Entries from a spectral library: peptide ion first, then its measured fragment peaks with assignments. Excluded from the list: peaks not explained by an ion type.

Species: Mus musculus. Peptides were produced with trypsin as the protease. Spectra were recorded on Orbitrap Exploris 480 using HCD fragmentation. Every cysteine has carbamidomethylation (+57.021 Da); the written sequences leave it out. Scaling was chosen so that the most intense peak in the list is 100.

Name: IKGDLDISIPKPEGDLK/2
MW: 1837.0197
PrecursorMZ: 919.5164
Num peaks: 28
129.102 82 y1-H2O
130.086 8 y1-NH3
147.113 18 y1
226.155 13 int(PK)
242.186 14 b2
260.196 23 y2
399.151 13 int(PEGD)
401.165 12 int(GDLD)
414.234 22 b4
432.246 11 y4
512.236 6 int(PEGDL)
527.323 8 b5
640.327 7 y6-H2O
642.345 25 b6
658.340 71 y6
755.427 18 b7
798.930 8 y15(2+)
799.429 10 y15(2+) iso1
842.462 17 b8
862.975 15 y16(2+)
865.478 7 y8-H2O
883.487 100 y8
955.544 19 b9
996.573 13 y9
1083.602 33 y10
1196.689 17 y11
1311.717 16 y12
1596.849 12 y15
Confidence in the match: 99%